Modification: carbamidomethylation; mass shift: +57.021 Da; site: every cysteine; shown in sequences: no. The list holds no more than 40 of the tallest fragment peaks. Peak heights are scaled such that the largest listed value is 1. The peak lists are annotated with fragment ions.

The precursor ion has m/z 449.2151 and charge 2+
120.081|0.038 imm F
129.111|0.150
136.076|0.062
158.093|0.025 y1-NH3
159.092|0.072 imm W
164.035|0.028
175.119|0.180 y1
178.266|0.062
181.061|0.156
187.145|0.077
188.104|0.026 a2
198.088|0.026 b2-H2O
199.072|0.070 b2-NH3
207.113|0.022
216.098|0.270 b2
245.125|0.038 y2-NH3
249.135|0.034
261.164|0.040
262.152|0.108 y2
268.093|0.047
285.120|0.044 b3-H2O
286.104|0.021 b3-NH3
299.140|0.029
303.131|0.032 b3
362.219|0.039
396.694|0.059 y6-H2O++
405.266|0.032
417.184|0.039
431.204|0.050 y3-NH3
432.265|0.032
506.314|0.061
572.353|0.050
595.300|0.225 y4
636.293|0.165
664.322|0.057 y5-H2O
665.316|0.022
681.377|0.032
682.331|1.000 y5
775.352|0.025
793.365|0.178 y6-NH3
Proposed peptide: SQSFWSR - high
Modifications: none
Chemical formula: C40H56N12O12
Calculated mass: 896.4141 Da
Precursor error: +1.8 ppm
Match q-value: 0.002
Protein: Hemolysin protein (RHE_CH00373, Q2KD91)
Measured neutral mass: 896.416 Da

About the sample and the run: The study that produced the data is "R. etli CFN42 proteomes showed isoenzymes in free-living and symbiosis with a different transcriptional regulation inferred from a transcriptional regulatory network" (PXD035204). The sample derives from Rhizobium etli CFN 42. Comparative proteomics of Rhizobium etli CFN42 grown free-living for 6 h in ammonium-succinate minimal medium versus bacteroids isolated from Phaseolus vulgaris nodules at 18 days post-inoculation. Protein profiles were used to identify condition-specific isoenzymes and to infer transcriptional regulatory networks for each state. The proteins had been digested by trypsin. Run on LTQ, fragmented with HCD.